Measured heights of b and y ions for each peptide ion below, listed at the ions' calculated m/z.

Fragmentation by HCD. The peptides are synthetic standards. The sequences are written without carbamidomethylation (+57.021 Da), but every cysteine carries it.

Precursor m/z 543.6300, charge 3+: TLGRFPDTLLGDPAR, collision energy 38
172.108 0.010 y3++, 175.119 0.170 y1+, 215.139 0.060 b2+, 343.209 1.000 y3+, 394.208 0.010 b7++, 428.262 0.050 b4+, 444.732 0.020 b8++, 458.236 0.040 y4+,
515.257 0.300 y5+, 575.330 0.020 b5+, 628.341 0.230 y6+, 707.875 0.060 y13++, 741.425 0.040 y7+, 787.410 0.210 b7+, 842.473 0.020 y8+, 888.457 0.150 b8+,
1001.541 0.070 b9+, 1054.553 0.010 y10+

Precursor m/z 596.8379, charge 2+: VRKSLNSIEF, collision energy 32
166.086 0.745 y1+, 256.177 0.085 b2+, 295.129 0.192 y2+, 349.719 0.043 b6++, 384.272 0.064 b3+, 393.235 0.277 b7++, 449.777 0.362 b8++, 471.304 0.064 b4+,
514.298 0.426 b9++, 584.388 0.170 b5+, 698.431 0.447 b6+, 785.463 0.617 b7+, 898.547 1.000 b8+, 1027.589 0.298 b9+

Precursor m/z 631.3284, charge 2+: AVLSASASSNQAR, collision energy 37
171.113 0.530 b2+, 175.119 0.140 y1+, 246.156 0.050 y2+, 284.197 0.110 b3+, 371.229 0.040 b4+, 374.215 0.040 y3+, 488.258 0.060 y4+, 575.290 0.200 y5+,
662.322 0.550 y6+, 733.359 0.420 y7+, 820.391 0.960 y8+, 891.428 0.570 y9+, 978.460 1.000 y10+, 1091.544 0.350 y11+

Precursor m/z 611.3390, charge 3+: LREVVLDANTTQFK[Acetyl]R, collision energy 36
175.119 0.340 y1+, 246.650 0.010 y3++, 270.192 0.050 b2+, 345.224 0.200 y2+, 355.732 0.010 b6++, 399.235 0.100 b3+, 413.245 0.040 b7++, 492.293 0.540 y3+,
498.303 0.310 b4+, 556.309 0.020 b10++, 597.372 0.740 b5+, 620.352 0.600 y4+, 710.456 0.230 b6+, 721.399 0.560 y5+, 822.447 0.250 y6+, 825.483 1.000 b7+,
896.520 0.230 b8+, 936.490 0.120 y7+, 1007.527 0.020 y8+, 1010.563 0.200 b9+, 1122.554 0.030 y9+

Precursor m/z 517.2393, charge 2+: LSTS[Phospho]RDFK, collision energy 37
147.113 0.510 y1+, 201.123 0.210 b2+, 294.181 1.000 y2+, 409.208 0.020 y3+, 460.697 0.030 y7++, 565.309 0.070 y4+, 732.308 0.020 y5+, 740.297 0.040 b6+,
920.387 0.020 y7+

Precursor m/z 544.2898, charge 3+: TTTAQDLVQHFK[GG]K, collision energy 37
147.113 0.260 y1+, 203.103 0.560 b2+, 304.150 0.020 b3+, 337.193 0.110 y4++, 375.187 0.020 b4+, 389.251 0.630 y2+, 401.222 0.060 y5++, 450.756 0.110 y6++,
507.298 0.180 y7++, 536.319 0.800 y3+, 564.812 0.250 y8++, 628.841 0.160 y9++, 664.359 0.340 y10++, 673.378 1.000 y4+, 714.883 0.190 y11++, 765.407 0.040 y12++,
801.437 0.430 y5+, 900.505 0.530 y6+, 1013.589 0.230 y7+, 1128.616 0.420 y8+, 1256.675 0.070 y9+

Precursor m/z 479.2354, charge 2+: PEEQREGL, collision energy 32
132.102 0.060 y1+, 189.123 0.020 y2+, 227.103 0.220 b2+, 356.145 0.050 b3+, 385.177 0.040 b6++, 413.688 0.050 b7++, 474.267 0.080 y4+, 602.326 0.230 y5+,
731.368 0.680 y6+, 826.369 0.030 b7+, 860.411 1.000 y7+

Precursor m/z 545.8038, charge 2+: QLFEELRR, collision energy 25
175.119 1.000 y1+, 242.150 0.320 b2+, 287.177 0.130 y4++, 331.220 0.040 y2+, 351.698 0.050 y5++, 389.218 0.120 b3+, 425.233 0.320 y6++, 444.304 0.320 y3+,
481.775 0.170 y7++, 518.261 0.130 b4+, 573.347 0.340 y4+, 647.304 0.110 b5+, 702.389 0.130 y5+, 849.458 0.420 y6+, 916.489 0.610 b7+, 962.542 0.040 y7+

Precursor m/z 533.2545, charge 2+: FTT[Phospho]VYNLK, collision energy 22
147.113 0.150 y1+, 249.123 0.750 b2+, 260.197 0.060 y2+, 318.689 0.030 y5++, 374.240 0.200 y3+, 430.137 0.250 b3+, 459.720 0.310 y7++, 529.206 0.130 b4+,
537.303 1.000 y4+, 636.372 0.510 y5+, 692.269 0.040 b5+, 817.386 0.860 y6+, 918.433 0.370 y7+

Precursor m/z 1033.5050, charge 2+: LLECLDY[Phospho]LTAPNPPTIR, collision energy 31
175.119 0.050 y1+, 227.175 0.100 b2+, 356.218 0.040 b3+, 486.303 0.050 y4+, 516.249 0.060 b4+, 583.356 0.460 y5+, 629.333 0.010 b5+, 697.399 0.040 y6+,
744.360 0.050 b6+, 794.452 1.000 y7+, 865.489 0.360 y8+, 966.537 0.380 y9+, 987.389 0.060 b7+, 1079.621 0.190 y10+, 1100.473 0.010 b8+, 1272.558 0.020 b10+,
1322.650 0.090 y11+, 1437.677 0.160 y12+, 1550.761 0.070 y13+